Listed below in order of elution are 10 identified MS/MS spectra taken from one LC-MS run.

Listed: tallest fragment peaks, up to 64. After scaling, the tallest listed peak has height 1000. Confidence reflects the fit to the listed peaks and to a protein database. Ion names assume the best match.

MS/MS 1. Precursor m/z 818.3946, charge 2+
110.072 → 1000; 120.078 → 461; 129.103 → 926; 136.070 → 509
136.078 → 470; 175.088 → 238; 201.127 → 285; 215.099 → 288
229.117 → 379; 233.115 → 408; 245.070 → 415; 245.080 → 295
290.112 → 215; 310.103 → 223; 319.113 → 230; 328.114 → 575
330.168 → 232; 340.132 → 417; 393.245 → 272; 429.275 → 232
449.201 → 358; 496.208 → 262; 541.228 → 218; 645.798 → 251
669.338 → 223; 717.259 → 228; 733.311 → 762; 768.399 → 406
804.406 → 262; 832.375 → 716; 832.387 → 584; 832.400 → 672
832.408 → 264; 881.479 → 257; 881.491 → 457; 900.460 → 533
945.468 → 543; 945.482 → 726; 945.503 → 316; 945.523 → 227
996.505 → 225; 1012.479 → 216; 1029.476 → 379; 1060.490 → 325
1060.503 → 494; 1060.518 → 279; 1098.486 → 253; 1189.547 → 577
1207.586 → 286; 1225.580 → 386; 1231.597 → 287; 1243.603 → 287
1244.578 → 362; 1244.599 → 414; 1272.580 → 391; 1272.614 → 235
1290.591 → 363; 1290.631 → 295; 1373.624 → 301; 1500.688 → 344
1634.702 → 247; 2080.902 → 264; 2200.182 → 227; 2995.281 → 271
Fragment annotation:
233.12  y2 +DV
804.41  y7
733.31  b6
832.39  b7 +V
945.47  b8 +I
1060.50  b9 +D
1189.55  b10 +E
1290.59  b11 +T
645.80  b11++
215.10  y2-H2O
768.40  b7-CH4SO
881.48  b8-CH4SO
996.51  b9-CH4SO
1272.58  b11-H2O
1500.69  b13-H2O
330.17  TLD internal
Leading candidate: KVDENM[+15.9949]VIDETLDV (prob. 99%)

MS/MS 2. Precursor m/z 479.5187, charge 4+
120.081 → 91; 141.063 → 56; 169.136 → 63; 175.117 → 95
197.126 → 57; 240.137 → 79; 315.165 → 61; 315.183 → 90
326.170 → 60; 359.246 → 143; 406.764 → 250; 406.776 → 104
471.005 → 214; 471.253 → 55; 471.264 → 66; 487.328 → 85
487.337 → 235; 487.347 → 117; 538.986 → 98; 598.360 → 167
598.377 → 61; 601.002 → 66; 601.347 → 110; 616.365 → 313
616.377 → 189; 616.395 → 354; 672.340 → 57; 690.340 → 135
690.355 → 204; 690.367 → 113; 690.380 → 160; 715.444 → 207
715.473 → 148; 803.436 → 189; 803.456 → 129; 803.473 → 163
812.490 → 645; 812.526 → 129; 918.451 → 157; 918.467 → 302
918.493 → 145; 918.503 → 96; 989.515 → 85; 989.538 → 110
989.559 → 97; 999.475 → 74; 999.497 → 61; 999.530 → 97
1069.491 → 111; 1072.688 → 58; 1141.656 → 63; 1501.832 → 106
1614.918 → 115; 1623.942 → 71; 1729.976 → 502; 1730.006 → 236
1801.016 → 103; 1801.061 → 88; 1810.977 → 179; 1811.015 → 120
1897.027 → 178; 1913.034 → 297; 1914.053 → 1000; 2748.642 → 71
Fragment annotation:
175.12  y1 +R
359.25  y3 +AL
487.34  y4 +K
616.38  y5 +E
715.44  y6 +V
812.49  y7 +P
406.76  y7++
1141.66  y10 +TLD
1501.83  y13 +FRG
1614.92  y14 +L
538.99  y14+++
1729.98  y15 +D
1801.02  y16 +A
601.00  y16+++
598.36  y5-H2O
326.17  LDP internal
120.08  imm. F
601.35  y16+++ M+1
Leading candidate: NADLFRGTLDPVEKALR (prob. 99%)

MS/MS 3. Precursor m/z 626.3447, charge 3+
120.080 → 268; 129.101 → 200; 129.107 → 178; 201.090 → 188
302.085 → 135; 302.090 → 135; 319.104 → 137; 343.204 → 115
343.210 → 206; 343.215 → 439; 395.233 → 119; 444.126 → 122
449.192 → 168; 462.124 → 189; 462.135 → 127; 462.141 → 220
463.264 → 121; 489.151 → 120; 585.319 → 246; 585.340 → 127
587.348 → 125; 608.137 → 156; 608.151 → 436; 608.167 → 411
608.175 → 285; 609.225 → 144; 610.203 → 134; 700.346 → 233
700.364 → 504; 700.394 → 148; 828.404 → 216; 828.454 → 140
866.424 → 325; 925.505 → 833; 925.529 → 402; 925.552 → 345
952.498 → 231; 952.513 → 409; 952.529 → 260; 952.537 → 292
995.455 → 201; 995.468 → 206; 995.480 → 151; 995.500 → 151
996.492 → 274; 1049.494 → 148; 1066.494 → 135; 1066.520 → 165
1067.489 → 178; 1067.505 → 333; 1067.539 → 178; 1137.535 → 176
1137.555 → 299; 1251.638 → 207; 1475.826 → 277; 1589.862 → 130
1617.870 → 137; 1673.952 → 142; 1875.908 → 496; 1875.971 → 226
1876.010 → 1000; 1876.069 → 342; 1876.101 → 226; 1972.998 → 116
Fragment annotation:
343.21  y3 +PRA
585.34  y5 +LE
700.36  y6 +D
828.45  y7 +K
925.51  y8 +P
463.26  y8++
1589.86  y14
952.51  b9
Leading candidate: SSLLSHLVDPKDLEPRA (prob. 90%)

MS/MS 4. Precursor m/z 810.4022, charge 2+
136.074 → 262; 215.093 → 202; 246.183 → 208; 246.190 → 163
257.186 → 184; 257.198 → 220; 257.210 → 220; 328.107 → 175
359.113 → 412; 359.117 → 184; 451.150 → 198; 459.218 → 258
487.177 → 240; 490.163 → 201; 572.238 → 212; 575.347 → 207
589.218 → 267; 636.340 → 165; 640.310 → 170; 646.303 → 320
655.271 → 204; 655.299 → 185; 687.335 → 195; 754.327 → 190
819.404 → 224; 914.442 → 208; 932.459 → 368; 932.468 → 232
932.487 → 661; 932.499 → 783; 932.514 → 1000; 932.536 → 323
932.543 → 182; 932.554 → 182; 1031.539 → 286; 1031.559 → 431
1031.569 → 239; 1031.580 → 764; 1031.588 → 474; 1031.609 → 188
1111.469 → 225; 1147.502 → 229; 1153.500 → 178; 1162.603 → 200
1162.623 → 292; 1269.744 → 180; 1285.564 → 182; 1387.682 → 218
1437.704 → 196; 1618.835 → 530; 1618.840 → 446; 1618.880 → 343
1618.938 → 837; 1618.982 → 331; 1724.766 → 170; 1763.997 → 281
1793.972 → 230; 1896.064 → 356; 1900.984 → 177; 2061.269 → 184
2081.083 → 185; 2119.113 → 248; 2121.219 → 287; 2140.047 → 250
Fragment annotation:
246.18  y2 +VK
575.35  y5 +TLD
819.40  y7 +DE
932.50  y8 +I
1031.56  y9 +V
1162.60  y10 +M
589.22  b5
687.34  y6-NH3
1387.68  y12-H2O
Leading candidate: VDENMVIDETLDVK (prob. 90%)

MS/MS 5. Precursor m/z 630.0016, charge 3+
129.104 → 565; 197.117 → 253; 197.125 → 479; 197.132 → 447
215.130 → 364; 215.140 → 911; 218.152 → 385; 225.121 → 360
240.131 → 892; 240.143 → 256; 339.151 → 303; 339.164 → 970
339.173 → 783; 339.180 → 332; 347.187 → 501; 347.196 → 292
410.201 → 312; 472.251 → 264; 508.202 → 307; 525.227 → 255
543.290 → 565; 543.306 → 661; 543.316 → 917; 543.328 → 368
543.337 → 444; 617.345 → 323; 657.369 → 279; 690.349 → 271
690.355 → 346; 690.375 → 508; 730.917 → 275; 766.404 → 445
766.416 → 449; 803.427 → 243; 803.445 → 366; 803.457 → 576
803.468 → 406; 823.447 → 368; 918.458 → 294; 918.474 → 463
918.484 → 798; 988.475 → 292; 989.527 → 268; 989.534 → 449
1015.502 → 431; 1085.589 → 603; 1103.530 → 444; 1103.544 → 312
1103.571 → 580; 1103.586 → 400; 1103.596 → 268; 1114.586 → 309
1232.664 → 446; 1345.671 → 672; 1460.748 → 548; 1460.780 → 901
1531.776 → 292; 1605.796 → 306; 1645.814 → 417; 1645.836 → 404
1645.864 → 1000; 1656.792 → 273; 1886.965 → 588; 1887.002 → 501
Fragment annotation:
218.15  y2 +KA
347.20  y3 +E
543.32  y5 +PV
1085.59  y10
543.31  y10++
1232.66  y11 +F
1460.78  y13 +DL
730.92  y13++
1531.78  y14 +A
766.40  y14++
1645.86  y15 +N
823.45  y15++
1345.67  b12
225.12  b2-H2O
339.16  b3-H2O
410.20  b4-H2O
525.23  b5-H2O
215.14  a2
Leading candidate: ELNADLFRGTLDPVEKA (prob. 98%)

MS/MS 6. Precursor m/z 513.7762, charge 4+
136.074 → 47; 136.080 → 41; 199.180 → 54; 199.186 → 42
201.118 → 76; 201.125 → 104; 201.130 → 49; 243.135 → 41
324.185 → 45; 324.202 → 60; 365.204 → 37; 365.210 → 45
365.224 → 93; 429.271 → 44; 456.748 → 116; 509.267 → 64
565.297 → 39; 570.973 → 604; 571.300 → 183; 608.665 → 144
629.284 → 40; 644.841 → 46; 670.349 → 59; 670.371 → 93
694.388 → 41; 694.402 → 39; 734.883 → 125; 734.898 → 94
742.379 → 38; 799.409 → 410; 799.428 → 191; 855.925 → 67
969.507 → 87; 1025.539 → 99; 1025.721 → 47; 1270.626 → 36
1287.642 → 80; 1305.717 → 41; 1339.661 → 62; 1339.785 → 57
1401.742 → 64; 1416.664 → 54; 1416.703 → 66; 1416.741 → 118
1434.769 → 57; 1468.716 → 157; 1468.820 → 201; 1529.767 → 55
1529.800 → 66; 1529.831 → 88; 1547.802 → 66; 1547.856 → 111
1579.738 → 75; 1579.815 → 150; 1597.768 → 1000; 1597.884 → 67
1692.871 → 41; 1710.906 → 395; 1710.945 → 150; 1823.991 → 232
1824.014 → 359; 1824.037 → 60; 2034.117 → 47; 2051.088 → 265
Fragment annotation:
694.39  y5
969.51  y7 +FQ
1339.66  y10 +VRD
670.35  y10++
1468.72  y11 +E
734.88  y11++
1597.77  y12 +E
799.41  y12++
1710.91  y13 +L
855.93  y13++
570.97  y13+++
1823.99  y14 +I
608.67  y14+++
456.75  y14++++
1579.82  y12-H2O
1692.87  y13-H2O
324.19  b3-H2O
201.13  a2
509.27  precursor-H2O++++
243.14  LE internal
136.07  imm. Y
571.30  y13+++ M+1
Leading candidate: EVILEEVRDFQLRDKY (prob. 90%)

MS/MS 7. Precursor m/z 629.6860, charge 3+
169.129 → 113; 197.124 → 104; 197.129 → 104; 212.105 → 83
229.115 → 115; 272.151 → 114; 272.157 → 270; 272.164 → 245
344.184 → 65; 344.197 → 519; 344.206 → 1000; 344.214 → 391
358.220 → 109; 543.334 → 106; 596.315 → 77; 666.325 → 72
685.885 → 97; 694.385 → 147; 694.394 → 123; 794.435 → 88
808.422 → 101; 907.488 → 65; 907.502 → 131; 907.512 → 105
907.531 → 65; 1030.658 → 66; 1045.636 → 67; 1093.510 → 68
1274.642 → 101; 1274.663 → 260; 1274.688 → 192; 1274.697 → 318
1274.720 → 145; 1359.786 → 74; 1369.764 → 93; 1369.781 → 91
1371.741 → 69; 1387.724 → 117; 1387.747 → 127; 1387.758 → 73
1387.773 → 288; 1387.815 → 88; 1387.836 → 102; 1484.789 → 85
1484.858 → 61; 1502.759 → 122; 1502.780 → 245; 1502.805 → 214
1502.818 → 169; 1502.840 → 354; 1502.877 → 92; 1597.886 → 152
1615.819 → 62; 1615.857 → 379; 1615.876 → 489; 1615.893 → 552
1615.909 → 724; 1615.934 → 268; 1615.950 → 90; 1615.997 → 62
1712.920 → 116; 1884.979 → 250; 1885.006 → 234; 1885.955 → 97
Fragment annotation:
272.16  y3 +PVG
229.12  b2 +ID
596.32  b6
1387.77  b13
694.39  b13++
1502.81  b14 +D
1615.88  b15 +L
808.42  b15++
1712.92  b16 +P
1274.72  y12-NH3
1369.76  b13-H2O
685.89  b13-NH3++
1484.79  b14-H2O
1597.89  b15-H2O
1359.79  a13
Leading candidate: IDPNGVIKHLSVNDLPVG (prob. 90%)

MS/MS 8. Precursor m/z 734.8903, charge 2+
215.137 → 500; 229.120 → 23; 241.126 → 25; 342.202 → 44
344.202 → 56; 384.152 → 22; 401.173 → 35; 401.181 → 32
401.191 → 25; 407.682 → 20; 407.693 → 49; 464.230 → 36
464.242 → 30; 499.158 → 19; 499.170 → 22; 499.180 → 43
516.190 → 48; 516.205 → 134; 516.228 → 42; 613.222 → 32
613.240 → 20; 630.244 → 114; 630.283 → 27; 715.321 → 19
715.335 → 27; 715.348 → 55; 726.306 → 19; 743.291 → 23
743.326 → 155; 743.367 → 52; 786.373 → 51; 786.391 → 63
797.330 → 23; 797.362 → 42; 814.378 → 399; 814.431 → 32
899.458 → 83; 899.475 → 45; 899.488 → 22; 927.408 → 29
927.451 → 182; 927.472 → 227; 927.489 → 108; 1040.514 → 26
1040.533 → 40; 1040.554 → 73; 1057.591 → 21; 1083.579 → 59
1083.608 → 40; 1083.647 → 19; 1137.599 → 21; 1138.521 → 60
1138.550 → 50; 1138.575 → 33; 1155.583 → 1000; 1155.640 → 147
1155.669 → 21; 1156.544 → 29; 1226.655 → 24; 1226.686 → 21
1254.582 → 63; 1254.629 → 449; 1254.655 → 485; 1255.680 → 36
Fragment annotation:
215.14  y2 +PV
401.18  b3 +RED
516.21  b4 +D
630.24  b5 +N
743.33  b6 +I
814.38  b7 +A
407.69  b7++
927.45  b8 +I
464.23  b8++
1040.53  b9 +I
1155.58  b10 +D
1254.63  b11 +V
384.15  b3-NH3
499.18  b4-NH3
613.22  b5-NH3
726.31  b6-NH3
797.33  b7-NH3
1138.55  b10-NH3
715.34  a6
786.37  a7
899.46  a8
229.12  ID internal
342.20  IID internal
Leading candidate: REDDNIAIIDVPV (prob. 99%)

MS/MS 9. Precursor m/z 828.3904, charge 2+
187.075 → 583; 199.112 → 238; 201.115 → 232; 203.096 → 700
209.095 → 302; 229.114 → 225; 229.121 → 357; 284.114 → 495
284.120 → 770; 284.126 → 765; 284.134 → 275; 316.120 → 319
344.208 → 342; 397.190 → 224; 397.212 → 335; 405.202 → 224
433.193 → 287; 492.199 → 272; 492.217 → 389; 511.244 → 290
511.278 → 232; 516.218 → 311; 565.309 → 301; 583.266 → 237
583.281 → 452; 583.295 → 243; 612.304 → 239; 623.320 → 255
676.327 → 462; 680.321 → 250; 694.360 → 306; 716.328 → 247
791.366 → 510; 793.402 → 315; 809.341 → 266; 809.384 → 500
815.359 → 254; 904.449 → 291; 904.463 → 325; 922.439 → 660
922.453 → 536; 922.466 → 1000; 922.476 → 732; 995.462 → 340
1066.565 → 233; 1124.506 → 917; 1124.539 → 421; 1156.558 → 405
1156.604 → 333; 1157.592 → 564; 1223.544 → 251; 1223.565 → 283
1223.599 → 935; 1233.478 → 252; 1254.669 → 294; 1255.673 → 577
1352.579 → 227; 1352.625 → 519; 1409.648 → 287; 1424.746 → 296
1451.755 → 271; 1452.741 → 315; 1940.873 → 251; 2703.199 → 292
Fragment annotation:
433.19  y4
623.32  b6
694.36  b7 +A
809.38  b8 +D
922.45  b9 +I
1124.51  b11 +SD
1223.57  b12 +V
1352.63  b13 +E
1409.65  b14 +G
229.12  y2-H2O
716.33  y7-H2O
209.10  b2-H2O
492.22  b5-H2O
676.33  b7-H2O
791.37  b8-H2O
904.45  b9-H2O
199.11  a2
284.13  PGE internal
316.12  EGE internal
397.21  PGEL internal
583.28  PGELAD internal
Leading candidate: EPPGELADISDVEGEV (prob. 99%)

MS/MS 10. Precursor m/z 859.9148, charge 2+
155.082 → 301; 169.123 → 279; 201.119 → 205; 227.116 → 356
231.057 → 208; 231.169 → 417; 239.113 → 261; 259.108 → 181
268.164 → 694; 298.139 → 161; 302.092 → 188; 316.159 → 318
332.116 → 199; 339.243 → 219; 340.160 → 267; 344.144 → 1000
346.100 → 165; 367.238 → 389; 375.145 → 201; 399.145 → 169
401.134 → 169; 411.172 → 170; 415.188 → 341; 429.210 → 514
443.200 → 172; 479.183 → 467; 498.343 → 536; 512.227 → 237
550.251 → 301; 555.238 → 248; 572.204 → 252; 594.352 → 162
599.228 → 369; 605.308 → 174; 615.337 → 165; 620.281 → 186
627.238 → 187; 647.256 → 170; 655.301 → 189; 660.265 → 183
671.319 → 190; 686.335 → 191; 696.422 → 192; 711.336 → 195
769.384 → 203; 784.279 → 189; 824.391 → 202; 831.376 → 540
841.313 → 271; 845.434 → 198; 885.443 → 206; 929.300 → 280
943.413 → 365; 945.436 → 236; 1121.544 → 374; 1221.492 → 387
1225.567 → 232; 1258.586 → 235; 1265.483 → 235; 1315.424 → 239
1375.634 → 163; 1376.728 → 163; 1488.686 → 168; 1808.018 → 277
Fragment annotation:
231.17  y2 +VI
498.34  y5 +PGI
696.42  y7 +PT
1375.63  y13
231.06  b2 +DD
344.14  b3 +I
415.19  b4 +A
1221.49  b11
1488.69  b14 +PGI
647.26  b6-H2O
316.16  a3
268.16  PGI internal
367.24  PGIV internal
Leading candidate: DDIAYSEDNPTPGIVI (prob. 90%)

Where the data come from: The sample was sourced from Homo sapiens. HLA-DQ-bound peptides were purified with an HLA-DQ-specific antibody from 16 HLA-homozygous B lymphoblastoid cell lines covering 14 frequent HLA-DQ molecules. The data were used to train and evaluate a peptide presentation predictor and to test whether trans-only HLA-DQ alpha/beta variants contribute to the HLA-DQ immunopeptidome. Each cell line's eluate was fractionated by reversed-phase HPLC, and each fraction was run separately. Conditions of this sample: run type: fraction series; strain: IHW09063; material: HLA-homozygous B lymphoblastoid cells; medium: RPMI with 15% fetal bovine serum and sodium pyruvate; extract: HLA-DQ-bound peptides (SPVL3 antibody affinity eluate); fraction: RP-HPLC fraction 23. Protease: none. Instrument: TripleTOF 5600.